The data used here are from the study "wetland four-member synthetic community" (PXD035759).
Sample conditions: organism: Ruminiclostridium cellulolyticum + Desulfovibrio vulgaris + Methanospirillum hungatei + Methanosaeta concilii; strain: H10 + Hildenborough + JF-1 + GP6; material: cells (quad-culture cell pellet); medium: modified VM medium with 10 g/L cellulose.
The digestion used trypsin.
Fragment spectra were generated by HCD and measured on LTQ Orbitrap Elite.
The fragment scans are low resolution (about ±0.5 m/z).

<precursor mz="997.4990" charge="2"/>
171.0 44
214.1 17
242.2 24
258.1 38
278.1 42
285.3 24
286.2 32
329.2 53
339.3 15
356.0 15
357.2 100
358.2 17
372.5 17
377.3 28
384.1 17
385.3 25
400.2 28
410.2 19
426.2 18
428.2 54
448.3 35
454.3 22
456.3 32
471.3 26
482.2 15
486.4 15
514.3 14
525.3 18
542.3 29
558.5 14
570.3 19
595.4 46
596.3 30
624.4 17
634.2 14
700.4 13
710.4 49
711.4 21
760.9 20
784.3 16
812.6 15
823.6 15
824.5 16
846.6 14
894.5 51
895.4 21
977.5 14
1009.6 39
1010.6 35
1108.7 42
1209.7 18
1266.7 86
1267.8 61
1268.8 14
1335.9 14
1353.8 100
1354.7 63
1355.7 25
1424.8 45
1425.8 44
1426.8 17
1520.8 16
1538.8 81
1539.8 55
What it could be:
  VAADVNASGTVDALDFAVMK 99%
Modifications: none | Formula: C86H140N22O30S | Calculated monoisotopic mass: 1992.9826 Da | Precursor mass error: +0.4 ppm | Bond coverage: 16 of 19 | Protein's organism: Ruminiclostridium cellulolyticum | Measured neutral mass: 1992.983 Da | Residues the ladder does not order: V1-A3, M19-K20
Assigned peaks:
* 214.1 = a3
* 242.2 = b3
* 278.1 = y2
* 339.3 = b4-18
* 357.2 = b4
* 358.2 = b4+i
* 377.3 = y3
* 448.3 = y4
* 456.3 = b5
* 542.3 = a6
* 570.3 = b6
* 595.4 = y5
* 624.4 = b7-17
* 700.4 = a8
* 710.4 = y6
* 760.9 = y15-18^2
* 823.6 = y7
* 894.5 = y8
* 895.4 = y8+i
* 1009.6 = y9
* 1108.7 = y10
* 1209.7 = y11
* 1266.7 = y12
* 1267.8 = y12+i
* 1353.8 = y13
* 1354.7 = y13+i
* 1424.8 = y14
* 1425.8 = y14+i
* 1520.8 = y15-18
* 1538.8 = y15
* 1539.8 = y15+i